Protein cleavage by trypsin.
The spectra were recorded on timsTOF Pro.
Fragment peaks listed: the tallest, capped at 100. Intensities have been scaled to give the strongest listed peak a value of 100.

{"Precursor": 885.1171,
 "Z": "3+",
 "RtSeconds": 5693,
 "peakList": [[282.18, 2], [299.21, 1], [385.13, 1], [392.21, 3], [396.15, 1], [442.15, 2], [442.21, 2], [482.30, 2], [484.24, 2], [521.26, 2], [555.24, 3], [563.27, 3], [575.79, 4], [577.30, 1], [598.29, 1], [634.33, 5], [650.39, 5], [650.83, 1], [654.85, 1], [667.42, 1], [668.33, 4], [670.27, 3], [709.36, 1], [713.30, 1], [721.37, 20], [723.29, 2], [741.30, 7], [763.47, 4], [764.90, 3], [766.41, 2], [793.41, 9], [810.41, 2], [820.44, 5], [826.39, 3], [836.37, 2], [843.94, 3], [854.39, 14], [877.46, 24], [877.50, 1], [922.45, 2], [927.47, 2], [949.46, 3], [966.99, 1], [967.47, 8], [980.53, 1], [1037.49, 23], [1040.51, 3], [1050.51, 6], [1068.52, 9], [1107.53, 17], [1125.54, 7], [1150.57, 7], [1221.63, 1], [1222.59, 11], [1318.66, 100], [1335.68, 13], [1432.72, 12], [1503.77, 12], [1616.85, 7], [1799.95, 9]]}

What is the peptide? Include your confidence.
GPDGDIDAILTGPLPALC(cam)GVSLESTGK
Reliability: firm

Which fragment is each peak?
y4 at 392.21; y5 at 521.26; y6 at 634.33; y7 at 721.37; y8 at 820.44; y9 at 877.46; y10 at 1037.49; y11 at 1150.57; y11^2+ at 575.79; y12 at 1221.63; y13 at 1318.66; y15^2+ at 764.90; y16^2+ at 793.41; y17^2+ at 843.94; y18 at 1799.95; b5 at 442.15; b6 at 555.24; b7 at 670.27; b8 at 741.30; b9 at 854.39; b10 at 967.47; b11 at 1068.52; b12 at 1125.54; b13 at 1222.59; b14 at 1335.68; b15 at 1432.72; b16 at 1503.77; b17 at 1616.85; y13-18^2+ at 650.83; b8-18 at 723.29; b9-18 at 836.37; b10-18 at 949.46; b11-18 at 1050.51; b12-18 at 1107.53; a9 at 826.39; LPA internal at 282.18; PDGD internal at 385.13; PALC(cam) internal at 442.21